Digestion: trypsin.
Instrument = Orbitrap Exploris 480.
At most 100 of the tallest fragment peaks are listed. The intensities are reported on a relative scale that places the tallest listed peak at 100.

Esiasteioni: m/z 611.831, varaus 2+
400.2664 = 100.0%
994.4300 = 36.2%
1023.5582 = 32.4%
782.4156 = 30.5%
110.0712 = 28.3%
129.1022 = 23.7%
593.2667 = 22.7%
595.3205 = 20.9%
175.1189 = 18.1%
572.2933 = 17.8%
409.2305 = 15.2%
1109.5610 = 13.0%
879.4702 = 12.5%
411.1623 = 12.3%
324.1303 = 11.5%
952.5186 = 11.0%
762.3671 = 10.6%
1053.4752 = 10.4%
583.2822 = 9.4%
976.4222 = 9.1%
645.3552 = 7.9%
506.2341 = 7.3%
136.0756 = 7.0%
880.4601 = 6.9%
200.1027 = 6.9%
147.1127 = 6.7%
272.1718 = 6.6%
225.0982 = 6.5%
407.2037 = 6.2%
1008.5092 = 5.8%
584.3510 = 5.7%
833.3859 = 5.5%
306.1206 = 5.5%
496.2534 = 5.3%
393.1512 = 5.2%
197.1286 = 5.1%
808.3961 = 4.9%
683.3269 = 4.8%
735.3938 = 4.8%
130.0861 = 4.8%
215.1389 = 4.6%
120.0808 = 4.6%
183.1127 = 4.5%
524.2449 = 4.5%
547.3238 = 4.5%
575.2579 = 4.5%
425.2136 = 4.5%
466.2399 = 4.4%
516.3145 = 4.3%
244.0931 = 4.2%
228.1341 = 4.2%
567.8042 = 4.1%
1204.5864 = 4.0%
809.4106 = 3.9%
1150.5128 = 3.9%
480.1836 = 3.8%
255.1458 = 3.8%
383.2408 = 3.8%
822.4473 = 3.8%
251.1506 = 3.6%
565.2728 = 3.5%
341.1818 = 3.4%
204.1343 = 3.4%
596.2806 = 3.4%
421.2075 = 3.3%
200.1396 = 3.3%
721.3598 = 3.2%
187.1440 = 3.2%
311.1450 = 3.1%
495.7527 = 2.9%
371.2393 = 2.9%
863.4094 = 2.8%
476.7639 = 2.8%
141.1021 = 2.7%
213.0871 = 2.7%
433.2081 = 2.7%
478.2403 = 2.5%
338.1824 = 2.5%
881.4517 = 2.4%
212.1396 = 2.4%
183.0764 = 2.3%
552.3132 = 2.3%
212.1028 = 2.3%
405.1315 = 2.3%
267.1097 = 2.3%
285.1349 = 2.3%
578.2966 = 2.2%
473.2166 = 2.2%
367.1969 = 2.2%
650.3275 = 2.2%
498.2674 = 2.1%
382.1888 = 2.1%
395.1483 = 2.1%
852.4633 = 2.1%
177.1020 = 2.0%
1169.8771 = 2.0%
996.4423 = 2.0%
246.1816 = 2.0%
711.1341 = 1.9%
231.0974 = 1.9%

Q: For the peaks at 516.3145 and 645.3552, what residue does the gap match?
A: The separation is 129.0407, consistent with glutamate (E) at residue mass 129.0426.

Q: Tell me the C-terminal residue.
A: R, arginine.

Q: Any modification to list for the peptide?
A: No, none.

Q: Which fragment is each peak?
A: 175.1189 (y1+ +R), 516.3145 (y4+ +VIE), 645.3552 (y5+ +E), 782.4156 (y6+ +H), 952.5186 (y8+ +GI), 476.7639 (y8++), 1023.5582 (y9+ +A), 200.1027 (b2+ +AQ), 567.8042 (y10-NH3++), 183.0764 (b2-NH3+), 110.0712 (imm. H)

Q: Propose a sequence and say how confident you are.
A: AQAGIHEVIER, probability 0.99

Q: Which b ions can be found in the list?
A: b2.

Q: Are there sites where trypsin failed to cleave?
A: No missed cleavages.

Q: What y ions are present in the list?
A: y1, y4, y5, y6, y8 and y9.

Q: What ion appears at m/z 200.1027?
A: m/z 200.1027 is labelled b2+, which refers to the first 2 residues (AQ), charge 1+.